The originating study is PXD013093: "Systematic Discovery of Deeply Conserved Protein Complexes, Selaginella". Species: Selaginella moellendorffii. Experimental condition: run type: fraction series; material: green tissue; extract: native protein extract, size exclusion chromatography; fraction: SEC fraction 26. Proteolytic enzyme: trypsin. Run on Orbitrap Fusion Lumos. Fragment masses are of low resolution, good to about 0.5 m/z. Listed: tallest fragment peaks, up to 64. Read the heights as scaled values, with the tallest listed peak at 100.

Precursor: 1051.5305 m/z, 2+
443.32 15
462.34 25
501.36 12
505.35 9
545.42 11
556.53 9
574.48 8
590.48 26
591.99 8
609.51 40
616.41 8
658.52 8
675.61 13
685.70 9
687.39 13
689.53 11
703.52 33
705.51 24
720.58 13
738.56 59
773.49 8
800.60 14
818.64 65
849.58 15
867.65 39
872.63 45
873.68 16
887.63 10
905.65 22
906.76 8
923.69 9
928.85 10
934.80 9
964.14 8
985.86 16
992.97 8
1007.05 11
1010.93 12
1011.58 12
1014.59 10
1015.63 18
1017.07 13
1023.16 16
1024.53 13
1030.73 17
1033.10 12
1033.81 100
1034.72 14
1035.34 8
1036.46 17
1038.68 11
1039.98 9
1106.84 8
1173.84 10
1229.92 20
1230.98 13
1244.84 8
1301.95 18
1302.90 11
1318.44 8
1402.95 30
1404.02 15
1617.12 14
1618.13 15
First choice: no reliable match